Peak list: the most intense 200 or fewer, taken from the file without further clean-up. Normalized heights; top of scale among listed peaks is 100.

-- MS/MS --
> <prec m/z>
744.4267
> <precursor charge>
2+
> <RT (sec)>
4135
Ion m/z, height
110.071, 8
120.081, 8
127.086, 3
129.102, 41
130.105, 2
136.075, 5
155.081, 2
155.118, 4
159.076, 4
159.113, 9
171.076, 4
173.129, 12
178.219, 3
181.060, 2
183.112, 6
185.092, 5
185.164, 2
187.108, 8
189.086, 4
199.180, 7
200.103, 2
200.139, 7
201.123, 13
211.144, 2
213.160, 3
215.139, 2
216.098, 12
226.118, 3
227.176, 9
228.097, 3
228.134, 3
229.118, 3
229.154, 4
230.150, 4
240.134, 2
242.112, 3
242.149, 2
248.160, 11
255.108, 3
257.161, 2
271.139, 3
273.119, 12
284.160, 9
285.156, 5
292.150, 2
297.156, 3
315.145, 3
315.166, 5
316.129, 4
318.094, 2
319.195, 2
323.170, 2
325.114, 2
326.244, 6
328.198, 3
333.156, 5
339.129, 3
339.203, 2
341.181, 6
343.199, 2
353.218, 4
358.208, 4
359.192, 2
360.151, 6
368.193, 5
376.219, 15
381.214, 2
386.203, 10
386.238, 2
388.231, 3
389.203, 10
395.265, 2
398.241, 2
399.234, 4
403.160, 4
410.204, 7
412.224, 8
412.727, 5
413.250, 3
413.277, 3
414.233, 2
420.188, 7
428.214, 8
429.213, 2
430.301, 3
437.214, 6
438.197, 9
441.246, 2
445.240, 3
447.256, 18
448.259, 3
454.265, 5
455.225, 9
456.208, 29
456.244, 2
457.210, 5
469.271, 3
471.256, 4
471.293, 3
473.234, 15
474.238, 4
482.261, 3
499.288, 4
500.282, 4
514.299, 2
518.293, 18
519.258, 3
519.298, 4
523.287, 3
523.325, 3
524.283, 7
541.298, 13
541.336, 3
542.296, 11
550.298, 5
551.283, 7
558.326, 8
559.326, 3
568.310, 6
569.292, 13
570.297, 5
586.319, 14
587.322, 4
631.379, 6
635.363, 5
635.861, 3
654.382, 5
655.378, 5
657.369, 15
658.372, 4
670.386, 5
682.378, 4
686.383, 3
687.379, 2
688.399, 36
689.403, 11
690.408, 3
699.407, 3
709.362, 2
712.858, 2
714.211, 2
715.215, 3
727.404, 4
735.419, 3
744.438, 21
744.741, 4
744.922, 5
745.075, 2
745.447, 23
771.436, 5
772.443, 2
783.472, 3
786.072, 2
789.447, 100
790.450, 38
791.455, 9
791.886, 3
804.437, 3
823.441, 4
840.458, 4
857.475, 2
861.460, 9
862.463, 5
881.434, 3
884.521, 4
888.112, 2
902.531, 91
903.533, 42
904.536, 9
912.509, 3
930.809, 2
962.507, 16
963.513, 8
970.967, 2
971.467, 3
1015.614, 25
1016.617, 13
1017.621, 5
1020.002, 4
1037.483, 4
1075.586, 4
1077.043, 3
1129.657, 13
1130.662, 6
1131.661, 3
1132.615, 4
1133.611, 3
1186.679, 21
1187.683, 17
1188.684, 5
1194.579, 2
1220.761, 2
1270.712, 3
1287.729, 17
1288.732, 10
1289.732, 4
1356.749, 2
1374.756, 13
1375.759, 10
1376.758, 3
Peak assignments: 248.16: y2 +KT, 319.20: y3 +A, 376.22: y4 +G, 447.26: y5 +A, 518.29: y6 +A, 631.38: y7 +L, 688.40: y8 +G, 789.45: y9 +T, 902.53: y10 +I, 1015.61: y11 +L, 1129.66: y12 +N, 1186.68: y13 +G, 1287.73: y14 +T, 1374.76: y15 +S, 201.12: b2 +IS, 359.19: b4 +TG, 473.23: b5 +N, 586.32: b6 +L, 699.41: b7 +I, 857.48: b9 +TG, 230.15: y2-H2O, 358.21: y4-H2O, 500.28: y6-H2O, 670.39: y8-H2O, 771.44: y9-H2O, 884.52: y10-H2O, 635.36: y14-H2O++, 1356.75: y15-H2O, 183.11: b2-H2O, 284.16: b3-H2O, 341.18: b4-H2O, 455.23: b5-H2O, 456.21: b5-NH3, 568.31: b6-H2O, 569.29: b6-NH3, 682.38: b7-NH3, 173.13: a2, 445.24: a5, 558.33: a6, 735.42: precursor-H2O++, 159.08: TG internal, 171.08: ST-H2O internal, 189.09: ST internal, 199.18: LI-CO internal, 200.10: AAG internal, 200.14: AK internal, 215.14: IT internal, 227.18: LI internal, 228.13: NL internal, 242.15: GLA internal, 255.11: TGN-H2O internal, 257.16: GAK internal, 271.14: AAGA internal, 273.12: TGN internal, 285.16: GNL internal, 328.20: AGAK internal, 343.20: TGLA internal, 360.15: STGN internal, 386.20: TGNL internal, 398.24: GNLI internal, 448.26: y5 13C, 457.21: b5-NH3 13C, 474.24: b5 13C, 519.30: y6 13C, 559.33: a6 13C, 570.30: b6-NH3 13C, 587.32: b6 13C, 635.86: y14-H2O++ 13C, 689.40: y8 13C, 690.41: y8 13C2, 772.44: y9-H2O 13C, 790.45: y9 13C, 791.46: y9 13C2, 903.53: y10 13C, 904.54: y10 13C2, 1016.62: y11 13C, 1017.62: y11 13C2, 1130.66: y12 13C, 1131.66: y12 13C2, 1187.68: y13 13C, 1188.68: y13 13C2, 1288.73: y14 13C, 1289.73: y14 13C2, 1375.76: y15 13C, 1376.76: y15 13C2
Putative IDs:
- ISTGNLITGLAAGAKT - confident, 99%
Molecular formula: C64H114N18O22 | Precursor error: +2.2 ppm | Bonds covered: 14 of 15 | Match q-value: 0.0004 | Protein: Carbamoyl-phosphate synthase [ammonia], mitochondrial (CPS1, P31327) | Residues: 293-308 | Residues the ladder does not order: K15-T16

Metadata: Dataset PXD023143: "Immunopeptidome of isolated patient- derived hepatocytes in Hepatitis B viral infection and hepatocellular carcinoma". The analysed material came from Homo sapiens. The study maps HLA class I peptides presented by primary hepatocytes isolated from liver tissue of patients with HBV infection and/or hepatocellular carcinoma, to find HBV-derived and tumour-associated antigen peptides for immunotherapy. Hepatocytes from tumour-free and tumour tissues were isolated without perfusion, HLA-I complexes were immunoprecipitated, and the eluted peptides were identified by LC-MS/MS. Experimental condition: extract: HLA-I bound peptides (immunoprecipitation). Protease: none. Fragmentation: HCD; instrument: Orbitrap Fusion Lumos.